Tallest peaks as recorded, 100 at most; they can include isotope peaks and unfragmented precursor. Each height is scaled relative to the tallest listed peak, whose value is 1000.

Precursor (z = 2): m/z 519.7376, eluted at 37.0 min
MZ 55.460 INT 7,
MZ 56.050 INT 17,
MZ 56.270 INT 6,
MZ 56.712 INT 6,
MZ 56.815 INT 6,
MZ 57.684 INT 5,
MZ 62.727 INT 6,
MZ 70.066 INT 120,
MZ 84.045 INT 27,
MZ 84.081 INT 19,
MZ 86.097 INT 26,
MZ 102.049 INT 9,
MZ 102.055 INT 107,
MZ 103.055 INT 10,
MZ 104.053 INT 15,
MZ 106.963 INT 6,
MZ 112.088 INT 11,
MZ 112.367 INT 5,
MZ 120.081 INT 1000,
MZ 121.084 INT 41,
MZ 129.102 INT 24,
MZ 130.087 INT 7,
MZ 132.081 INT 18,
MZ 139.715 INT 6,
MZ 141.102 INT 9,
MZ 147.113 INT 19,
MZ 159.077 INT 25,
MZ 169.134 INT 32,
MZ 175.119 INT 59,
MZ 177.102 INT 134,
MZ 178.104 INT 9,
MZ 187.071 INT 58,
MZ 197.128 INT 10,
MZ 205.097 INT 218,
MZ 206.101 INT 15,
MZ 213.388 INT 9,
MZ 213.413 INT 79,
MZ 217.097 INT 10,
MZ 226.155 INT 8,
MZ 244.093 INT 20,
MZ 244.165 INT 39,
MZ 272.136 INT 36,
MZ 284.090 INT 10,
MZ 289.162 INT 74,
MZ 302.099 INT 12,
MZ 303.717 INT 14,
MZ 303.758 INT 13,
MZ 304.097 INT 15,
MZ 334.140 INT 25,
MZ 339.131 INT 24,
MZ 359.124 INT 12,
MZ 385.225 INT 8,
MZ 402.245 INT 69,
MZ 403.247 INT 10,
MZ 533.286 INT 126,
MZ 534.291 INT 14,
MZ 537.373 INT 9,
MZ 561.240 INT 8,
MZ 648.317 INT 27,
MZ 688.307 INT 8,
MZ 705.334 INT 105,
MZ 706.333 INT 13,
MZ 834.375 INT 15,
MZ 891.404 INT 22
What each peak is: 175.119 y1, 289.162 y2, 402.245 y3, 533.286 y4, 648.317 y5, 705.334 y6, 834.375 y7, 891.404 y8, 205.097 b2, 334.140 b3, 272.136 y2-NH3, 688.307 y6-NH3, 177.102 a2, 159.077 int. GE-CO, 187.071 int. GE, 244.093 int. GEG, 284.090 int. EGD-H2O, 302.099 int. EGD, 304.097 int. GDM, 84.045 Imm-E-H2O, 86.097 Imm-L/I, 102.055 Imm-E, 104.053 Imm-M, 112.088 Imm-R-NH3, 120.081 Imm-F, 121.084 Imm-F+i, 178.104 a2+i, 206.101 b2+i, 403.247 y3+i, 534.291 y4+i, 706.333 y6+i
Proposed peptides:
1) FGEGDMINR (0.99)
Elemental formula: C43H67N13O15S
Monoisotopic mass: 1037.4600 Da
Precursor mass error: +0.6 ppm
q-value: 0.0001
Protein match: DNA-directed RNA polymerase subunit beta' (rpoC, A0A3F3H2A3)
Species: Fructobacillus tropaeoli

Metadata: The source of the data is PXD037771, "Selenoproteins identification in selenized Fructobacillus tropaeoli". Taxon: Fructobacillus tropaeoli. Protease used: trypsin. Note that the data were acquired on Q Exactive HF with HCD fragmentation.